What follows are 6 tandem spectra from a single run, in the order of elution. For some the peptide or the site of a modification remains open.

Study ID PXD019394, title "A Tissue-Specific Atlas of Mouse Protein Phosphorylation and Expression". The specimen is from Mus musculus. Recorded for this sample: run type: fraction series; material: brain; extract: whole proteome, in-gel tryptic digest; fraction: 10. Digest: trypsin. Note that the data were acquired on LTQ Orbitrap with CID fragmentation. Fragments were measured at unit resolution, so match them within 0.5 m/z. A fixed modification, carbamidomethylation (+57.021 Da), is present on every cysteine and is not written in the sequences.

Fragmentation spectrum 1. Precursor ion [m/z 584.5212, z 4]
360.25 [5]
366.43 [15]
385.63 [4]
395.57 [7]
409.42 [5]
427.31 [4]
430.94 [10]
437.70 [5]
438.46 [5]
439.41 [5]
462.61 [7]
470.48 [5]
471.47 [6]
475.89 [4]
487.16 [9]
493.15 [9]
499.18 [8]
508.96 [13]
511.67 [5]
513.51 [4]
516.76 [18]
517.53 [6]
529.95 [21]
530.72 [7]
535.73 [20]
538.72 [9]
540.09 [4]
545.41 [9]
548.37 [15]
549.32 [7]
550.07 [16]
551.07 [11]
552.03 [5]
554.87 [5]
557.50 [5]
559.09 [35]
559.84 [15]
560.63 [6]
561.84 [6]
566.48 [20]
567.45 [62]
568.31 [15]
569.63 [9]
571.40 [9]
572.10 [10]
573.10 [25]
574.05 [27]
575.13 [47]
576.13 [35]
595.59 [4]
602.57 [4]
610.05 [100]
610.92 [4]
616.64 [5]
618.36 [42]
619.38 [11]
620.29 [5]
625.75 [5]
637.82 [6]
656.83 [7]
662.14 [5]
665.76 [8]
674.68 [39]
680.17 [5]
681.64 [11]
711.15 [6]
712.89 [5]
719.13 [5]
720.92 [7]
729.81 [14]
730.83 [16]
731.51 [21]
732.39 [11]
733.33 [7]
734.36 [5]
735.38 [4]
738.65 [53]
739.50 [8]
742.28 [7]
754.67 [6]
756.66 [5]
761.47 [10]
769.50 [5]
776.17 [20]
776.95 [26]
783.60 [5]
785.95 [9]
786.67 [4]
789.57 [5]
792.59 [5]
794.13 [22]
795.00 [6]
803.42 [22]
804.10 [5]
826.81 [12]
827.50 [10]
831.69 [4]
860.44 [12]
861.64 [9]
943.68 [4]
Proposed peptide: HMMAFIEQEAN[Deamidated]EKAEEIDAK
Reliability: 0.80
Peaks accounted for:
mz,ion
610.05,y11^2+
674.68,y12^2+
738.65,y13^2+
618.36,b5
731.51,b6
366.43,b6^2+
860.44,b7
430.94,b7^2+
619.38,b5 isotope
732.39,b6 isotope

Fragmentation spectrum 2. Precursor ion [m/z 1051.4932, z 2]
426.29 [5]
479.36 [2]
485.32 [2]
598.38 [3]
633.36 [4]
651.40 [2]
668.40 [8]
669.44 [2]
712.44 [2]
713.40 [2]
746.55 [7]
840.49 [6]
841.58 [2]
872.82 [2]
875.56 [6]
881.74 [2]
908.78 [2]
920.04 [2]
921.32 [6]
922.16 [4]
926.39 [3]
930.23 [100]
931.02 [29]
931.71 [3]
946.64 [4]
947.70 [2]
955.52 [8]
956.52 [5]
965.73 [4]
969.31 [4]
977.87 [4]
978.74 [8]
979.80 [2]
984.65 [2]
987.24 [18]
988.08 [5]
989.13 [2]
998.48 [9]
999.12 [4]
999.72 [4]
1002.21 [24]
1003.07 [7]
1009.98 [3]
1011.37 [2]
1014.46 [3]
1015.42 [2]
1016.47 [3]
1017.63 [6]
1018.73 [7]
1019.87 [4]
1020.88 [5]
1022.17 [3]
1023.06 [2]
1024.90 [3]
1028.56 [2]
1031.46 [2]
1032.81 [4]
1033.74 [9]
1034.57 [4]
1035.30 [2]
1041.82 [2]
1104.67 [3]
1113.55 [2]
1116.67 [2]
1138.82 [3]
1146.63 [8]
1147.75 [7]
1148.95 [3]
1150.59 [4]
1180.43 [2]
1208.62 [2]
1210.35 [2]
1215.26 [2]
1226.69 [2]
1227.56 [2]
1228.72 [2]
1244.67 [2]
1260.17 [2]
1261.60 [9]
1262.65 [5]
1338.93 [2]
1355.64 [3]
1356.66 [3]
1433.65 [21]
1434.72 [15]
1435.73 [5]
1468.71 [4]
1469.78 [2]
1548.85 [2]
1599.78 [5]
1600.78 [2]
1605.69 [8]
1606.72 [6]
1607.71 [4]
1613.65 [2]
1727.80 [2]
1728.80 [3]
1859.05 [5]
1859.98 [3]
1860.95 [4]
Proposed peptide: KNPGVGN[Deamidated]GDDEAAELMQQVK picked at isotope +1
Reliability: 0.75
Also possible: KN[Deamidated]PGVGN[Deamidated]GDDEAAELMQQVK [0.10]
Protein's organism: Mus musculus
Peaks accounted for under the best match:
mz,ion
633.36,y5
746.55,y6
875.56,y7
946.64,y8
1017.63,y9
1146.63,y10
1261.60,y11
1433.65,y13
1859.05,y18
930.23,y18^2+
987.24,y19^2+
668.40,b7
840.49,b9
955.52,b10
1355.64,b14
1468.71,b15
1599.78,b16
1727.80,b17
479.36,b5-NH3
651.40,b7-NH3
1208.62,b13-H2O
669.44,b7 isotope
841.58,b9 isotope
947.70,y8 isotope
956.52,b10 isotope
1147.75,y10 isotope
1262.65,y11 isotope
1356.66,b14 isotope
1434.72,y13 isotope
1469.78,b15 isotope
1600.78,b16 isotope
1859.98,y18 isotope

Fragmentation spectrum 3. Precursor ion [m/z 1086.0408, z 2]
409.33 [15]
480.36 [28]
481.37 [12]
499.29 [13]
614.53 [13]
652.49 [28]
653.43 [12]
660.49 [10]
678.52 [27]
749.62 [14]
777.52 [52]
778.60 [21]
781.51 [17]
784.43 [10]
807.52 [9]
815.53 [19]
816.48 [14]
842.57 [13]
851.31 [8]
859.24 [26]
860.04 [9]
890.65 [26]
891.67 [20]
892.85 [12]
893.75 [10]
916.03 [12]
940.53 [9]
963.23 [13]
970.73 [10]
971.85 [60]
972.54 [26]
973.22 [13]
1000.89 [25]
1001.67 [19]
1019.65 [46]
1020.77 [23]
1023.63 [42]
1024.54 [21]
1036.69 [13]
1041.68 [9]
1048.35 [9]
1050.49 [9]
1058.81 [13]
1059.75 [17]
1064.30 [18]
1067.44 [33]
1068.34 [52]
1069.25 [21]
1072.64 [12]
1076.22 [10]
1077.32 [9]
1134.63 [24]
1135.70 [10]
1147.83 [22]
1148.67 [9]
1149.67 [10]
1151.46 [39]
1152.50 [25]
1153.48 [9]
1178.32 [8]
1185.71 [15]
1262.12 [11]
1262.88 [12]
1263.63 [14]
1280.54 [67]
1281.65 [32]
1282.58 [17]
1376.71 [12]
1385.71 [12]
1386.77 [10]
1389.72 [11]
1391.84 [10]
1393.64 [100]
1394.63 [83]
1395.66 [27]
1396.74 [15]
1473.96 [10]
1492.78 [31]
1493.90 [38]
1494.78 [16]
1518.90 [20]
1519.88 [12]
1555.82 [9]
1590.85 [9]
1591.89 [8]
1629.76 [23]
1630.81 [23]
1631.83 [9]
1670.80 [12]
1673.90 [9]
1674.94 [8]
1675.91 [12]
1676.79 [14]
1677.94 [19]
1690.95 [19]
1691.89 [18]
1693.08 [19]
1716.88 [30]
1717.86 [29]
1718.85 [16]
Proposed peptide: AVGLISHVLEQ[Deamidated]NQEGDAAYR
Reliability: 0.55
Also possible: AVGLISHVLEQN[Deamidated]QEGDAAYR [0.25]; AVGLISHVLEQNQ[Deamidated]EGDAAYR [0.15]
Protein's organism: Mus musculus
Peaks accounted for under the best match:
mz,ion
409.33,y3
480.36,y4
652.49,y6
781.51,y7
1023.63,y9
1281.65,y11
1493.90,y13
1630.81,y14
1717.86,y15
916.03,y16^2+
972.54,y17^2+
678.52,b7
777.52,b8
890.65,b9
1019.65,b10
1262.88,b12
1263.63,y11-H2O
1376.71,y12-H2O
660.49,b7-H2O
1673.90,b16-H2O
749.62,a8
481.37,y4 isotope
653.43,y6 isotope
778.60,b8 isotope
1020.77,b10 isotope
1024.54,y9 isotope
1282.58,y11 isotope
1494.78,y13 isotope
1631.83,y14 isotope
1718.85,y15 isotope

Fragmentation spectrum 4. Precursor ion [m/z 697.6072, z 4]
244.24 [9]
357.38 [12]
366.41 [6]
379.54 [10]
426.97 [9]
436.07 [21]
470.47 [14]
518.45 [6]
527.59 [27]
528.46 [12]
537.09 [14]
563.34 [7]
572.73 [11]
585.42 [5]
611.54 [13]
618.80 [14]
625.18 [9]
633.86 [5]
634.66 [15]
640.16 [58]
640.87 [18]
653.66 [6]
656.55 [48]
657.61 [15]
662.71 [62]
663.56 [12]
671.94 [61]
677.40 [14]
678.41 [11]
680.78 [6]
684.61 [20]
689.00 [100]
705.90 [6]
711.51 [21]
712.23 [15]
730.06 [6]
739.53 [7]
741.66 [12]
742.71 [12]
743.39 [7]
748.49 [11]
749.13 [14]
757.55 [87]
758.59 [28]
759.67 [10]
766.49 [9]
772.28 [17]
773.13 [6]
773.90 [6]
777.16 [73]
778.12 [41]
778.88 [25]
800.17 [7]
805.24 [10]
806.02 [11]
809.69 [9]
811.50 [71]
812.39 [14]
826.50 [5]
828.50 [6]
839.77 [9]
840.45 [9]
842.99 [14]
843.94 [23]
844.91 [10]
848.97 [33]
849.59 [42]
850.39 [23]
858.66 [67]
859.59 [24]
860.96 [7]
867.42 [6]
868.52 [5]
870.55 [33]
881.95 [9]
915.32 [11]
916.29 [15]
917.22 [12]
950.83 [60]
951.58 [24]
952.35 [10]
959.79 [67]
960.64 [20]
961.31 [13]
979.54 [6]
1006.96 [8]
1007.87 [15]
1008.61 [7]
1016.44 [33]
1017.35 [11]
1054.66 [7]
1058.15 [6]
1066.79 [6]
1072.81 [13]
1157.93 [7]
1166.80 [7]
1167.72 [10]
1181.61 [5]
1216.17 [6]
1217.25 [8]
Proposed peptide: IQFHNVKPECLDAYN[Deamidated]SLTEAVLPK
Reliability: 0.75
Also possible: IQFHN[Deamidated]VKPECLDAYNSLTEAVLPK [0.15]; IQ[Deamidated]FHNVKPECLDAYNSLTEAVLPK [0.05]
Protein's organism: Mus musculus
Peaks accounted for under the best match:
mz,ion
244.24,y2
357.38,y3
527.59,y5
656.55,y6
757.55,y7
379.54,y7^2+
870.55,y8
436.07,y8^2+
1072.81,y10
537.09,y10^2+
961.31,y17^2+
867.42,b7
741.66,b12^2+
777.16,b13^2+
858.66,b14^2+
916.29,b15^2+
959.79,b16^2+
1016.44,b17^2+
1066.79,b18^2+
1166.80,b20^2+
1216.17,b21^2+
811.50,b21^3+
848.97,b22^3+
1054.66,y10-H2O
640.16,b16^3+ or b5
528.46,y5 isotope
657.61,y6 isotope
758.59,y7 isotope

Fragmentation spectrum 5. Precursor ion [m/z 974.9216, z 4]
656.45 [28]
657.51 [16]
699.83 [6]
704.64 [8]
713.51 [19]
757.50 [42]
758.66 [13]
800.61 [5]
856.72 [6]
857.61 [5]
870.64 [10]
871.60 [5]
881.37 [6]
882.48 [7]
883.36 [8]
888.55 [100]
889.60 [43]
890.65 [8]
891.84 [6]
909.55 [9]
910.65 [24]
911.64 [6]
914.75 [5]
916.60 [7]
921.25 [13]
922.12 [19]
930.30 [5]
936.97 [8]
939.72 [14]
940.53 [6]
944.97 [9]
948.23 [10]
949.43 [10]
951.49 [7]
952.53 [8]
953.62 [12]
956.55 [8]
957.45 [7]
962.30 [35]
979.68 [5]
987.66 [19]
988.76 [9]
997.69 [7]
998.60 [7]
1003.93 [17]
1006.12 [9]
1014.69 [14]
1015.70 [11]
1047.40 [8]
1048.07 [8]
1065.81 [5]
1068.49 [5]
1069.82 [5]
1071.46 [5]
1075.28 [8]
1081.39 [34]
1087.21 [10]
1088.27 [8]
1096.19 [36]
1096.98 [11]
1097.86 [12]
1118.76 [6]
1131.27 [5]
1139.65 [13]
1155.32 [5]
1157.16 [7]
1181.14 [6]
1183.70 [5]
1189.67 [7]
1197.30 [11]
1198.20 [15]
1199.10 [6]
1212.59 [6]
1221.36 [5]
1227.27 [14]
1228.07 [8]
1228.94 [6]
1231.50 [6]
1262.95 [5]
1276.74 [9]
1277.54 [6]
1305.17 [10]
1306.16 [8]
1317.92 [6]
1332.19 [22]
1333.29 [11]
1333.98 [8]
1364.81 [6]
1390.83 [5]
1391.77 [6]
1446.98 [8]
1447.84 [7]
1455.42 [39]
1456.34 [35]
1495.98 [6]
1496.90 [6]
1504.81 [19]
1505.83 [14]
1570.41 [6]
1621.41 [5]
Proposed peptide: IDEPN[Deamidated]TPYHNMIGDDEDAYSDSEGNEVMTPDILAK
Reliability: 0.50
Also possible: IDEPNTPYHN[Deamidated]MIGDDEDAYSDSEGNEVMTPDILAK [0.25]; IDEPNTPYHNMIGDDEDAYSDSEGN[Deamidated]EVMTPDILAK [0.10]
Peaks accounted for under the best match:
mz,ion
656.45,y6
757.50,y7
888.55,y8
987.66,y9
1068.49,b9
922.12,b16^2+
1096.19,b19^2+
1455.42,b26^2+
1006.12,b18-H2O^2+
758.66,y7 isotope
889.60,y8 isotope
988.76,y9 isotope

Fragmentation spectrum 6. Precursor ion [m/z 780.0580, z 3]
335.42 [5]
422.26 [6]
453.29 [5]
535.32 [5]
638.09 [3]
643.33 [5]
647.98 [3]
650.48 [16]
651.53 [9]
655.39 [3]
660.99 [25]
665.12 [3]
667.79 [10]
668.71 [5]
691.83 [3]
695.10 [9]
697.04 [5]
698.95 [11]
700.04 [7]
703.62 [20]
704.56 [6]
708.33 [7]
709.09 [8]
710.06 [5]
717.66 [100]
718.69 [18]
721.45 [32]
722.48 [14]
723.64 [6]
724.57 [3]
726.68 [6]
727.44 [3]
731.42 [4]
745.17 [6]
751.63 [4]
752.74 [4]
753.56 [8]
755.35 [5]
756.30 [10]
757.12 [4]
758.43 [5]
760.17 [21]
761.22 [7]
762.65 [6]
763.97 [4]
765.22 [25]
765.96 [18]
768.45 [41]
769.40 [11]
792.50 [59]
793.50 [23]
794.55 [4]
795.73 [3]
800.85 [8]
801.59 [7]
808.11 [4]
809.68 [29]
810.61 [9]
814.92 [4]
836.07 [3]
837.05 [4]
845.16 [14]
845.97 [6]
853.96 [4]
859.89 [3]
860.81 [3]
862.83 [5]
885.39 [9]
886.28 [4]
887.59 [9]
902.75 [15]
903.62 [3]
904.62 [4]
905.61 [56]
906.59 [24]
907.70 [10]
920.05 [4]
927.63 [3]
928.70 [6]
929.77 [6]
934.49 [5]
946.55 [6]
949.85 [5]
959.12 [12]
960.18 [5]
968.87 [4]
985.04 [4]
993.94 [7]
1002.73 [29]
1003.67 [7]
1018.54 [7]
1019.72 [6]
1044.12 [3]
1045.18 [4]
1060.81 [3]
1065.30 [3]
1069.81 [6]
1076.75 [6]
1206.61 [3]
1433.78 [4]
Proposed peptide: VSTEGHLYN[Deamidated]GFNIIAADLSTSK
Reliability: 0.95
Theoretical neutral mass: 2337.1489 Da | Cleavages seen: 11 of 21 | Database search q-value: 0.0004 | Protein's organism: Mus musculus | Residues the ladder does not order: V1-S2, T3-L7, Y8-F11, T20-K22
Peaks accounted for:
mz,ion
335.42,y3
422.26,y4
535.32,y5
650.48,y6
721.45,y7
792.50,y8
905.61,y9
808.11,y15^2+
1076.75,y20^2+
1206.61,b11
660.99,b12^2+
1433.78,b13
717.66,b13^2+
809.68,b15^2+
845.16,b16^2+
902.75,b17^2+
959.12,b18^2+
1002.73,b19^2+
765.22,b14-H2O^2+
887.59,b8 or y9-H2O
722.48,y7 isotope
793.50,y8 isotope
906.59,y9 isotope